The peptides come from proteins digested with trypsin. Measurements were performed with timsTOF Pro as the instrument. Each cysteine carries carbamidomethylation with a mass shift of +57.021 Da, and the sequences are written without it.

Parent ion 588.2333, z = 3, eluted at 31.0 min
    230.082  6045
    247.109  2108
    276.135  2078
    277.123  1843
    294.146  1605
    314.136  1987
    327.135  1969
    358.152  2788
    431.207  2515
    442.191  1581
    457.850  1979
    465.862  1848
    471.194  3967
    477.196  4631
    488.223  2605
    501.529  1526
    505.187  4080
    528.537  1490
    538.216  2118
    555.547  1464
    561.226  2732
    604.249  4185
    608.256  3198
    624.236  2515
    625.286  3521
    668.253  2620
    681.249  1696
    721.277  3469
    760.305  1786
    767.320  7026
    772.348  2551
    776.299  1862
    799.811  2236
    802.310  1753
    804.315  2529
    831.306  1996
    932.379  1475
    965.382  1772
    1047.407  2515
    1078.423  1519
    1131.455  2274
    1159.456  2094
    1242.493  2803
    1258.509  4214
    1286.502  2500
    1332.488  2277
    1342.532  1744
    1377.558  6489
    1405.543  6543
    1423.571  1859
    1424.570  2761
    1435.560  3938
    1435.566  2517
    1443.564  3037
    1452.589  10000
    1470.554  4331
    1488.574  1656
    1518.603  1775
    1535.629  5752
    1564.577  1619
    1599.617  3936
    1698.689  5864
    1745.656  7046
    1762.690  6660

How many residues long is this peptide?
The peptide has 13 residues.

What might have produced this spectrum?
YM(+15.99)GHYYCFHGHQF
Match confidence: 0.85
Alternatives: YMGH(+15.99)YYCFHGHQF, probability 0.10
Positional isomers that this scan does not fully resolve.

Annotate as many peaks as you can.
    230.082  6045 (unassigned)
    247.109  2108 (b2-CH4SO)
    276.135  2078 (y2-H2O)
    277.123  1843 (y2-NH3)
    294.146  1605 (y2)
    314.136  1987 (unassigned)
    327.135  1969 (unassigned)
    358.152  2788 (int. GHY)
    431.207  2515 (y3)
    442.191  1581 (unassigned)
    457.850  1979 (unassigned)
    465.862  1848 (y10 3+)
    471.194  3967 (y4-NH3)
    477.196  4631 (unassigned)
    488.223  2605 (y4)
    501.529  1526 (unassigned)
    505.187  4080 (b4)
    528.537  1490 (unassigned)
    538.216  2118 (unassigned)
    555.547  1464 (unassigned)
    561.226  2732 (unassigned)
    604.249  4185 (b5-CH4SO)
    608.256  3198 (y5-NH3)
    624.236  2515 (unassigned)
    625.286  3521 (y5)
    668.253  2620 (b5)
    681.249  1696 (unassigned)
    721.277  3469 (unassigned)
    760.305  1786 (unassigned)
    767.320  7026 (unassigned)
    772.348  2551 (y6)
    776.299  1862 (unassigned)
    799.811  2236 (unassigned)
    802.310  1753 (unassigned)
    804.315  2529 (unassigned)
    831.306  1996 (b6)
    932.379  1475 (y7)
    965.382  1772 (unassigned)
    1047.407  2515 (unassigned)
    1078.423  1519 (y8-NH3)
    1131.455  2274 (unassigned)
    1159.456  2094 (unassigned)
    1242.493  2803 (unassigned)
    1258.509  4214 (y9)
    1286.502  2500 (unassigned)
    1332.488  2277 (b10)
    1342.532  1744 (unassigned)
    1377.558  6489 (unassigned)
    1405.543  6543 (b11-CH4SO)
    1423.571  1859 (unassigned)
    1424.570  2761 (unassigned)
    1435.560  3938 (unassigned)
    1435.566  2517 (y11-NH3)
    1443.564  3037 (unassigned)
    1452.589  10000 (y11)
    1470.554  4331 (unassigned)
    1488.574  1656 (unassigned)
    1518.603  1775 (unassigned)
    1535.629  5752 (y12-CH4SO)
    1564.577  1619 (unassigned)
    1599.617  3936 (y12)
    1698.689  5864 (unassigned)
    1745.656  7046 (unassigned)
    1762.690  6660 (p)